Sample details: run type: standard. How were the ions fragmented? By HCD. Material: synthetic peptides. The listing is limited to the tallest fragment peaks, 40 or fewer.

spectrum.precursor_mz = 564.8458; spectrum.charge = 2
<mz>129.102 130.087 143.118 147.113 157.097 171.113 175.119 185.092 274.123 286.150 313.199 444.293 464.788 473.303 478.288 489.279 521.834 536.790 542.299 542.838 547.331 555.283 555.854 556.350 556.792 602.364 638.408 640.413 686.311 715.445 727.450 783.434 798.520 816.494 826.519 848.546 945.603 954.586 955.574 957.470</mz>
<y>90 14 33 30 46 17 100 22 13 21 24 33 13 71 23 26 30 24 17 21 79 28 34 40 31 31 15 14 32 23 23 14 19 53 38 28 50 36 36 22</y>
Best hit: GVRTLLSVQR (almost certain, 99%)
Modifications: none
Formula: C48H89N17O14
Theoretical neutral mass: 1127.6775 Da
Precursor mass error: -0.4 ppm
Matched intensity: 46%
Bond coverage: 8 of 9
Stretches of unproven order: G1-V2
Peaks accounted for: 129.102 -> a2, 157.097 -> b2, 175.119 -> y1, 286.150 -> y2-NH3, 313.199 -> b3, 478.288 -> y8-NH3++, 489.279 -> y4, 602.364 -> y5, 640.413 -> b6, 715.445 -> y6, 727.450 -> b7, 798.520 -> a8, 816.494 -> y7, 826.519 -> b8, 954.586 -> b9, 955.574 -> y8-NH3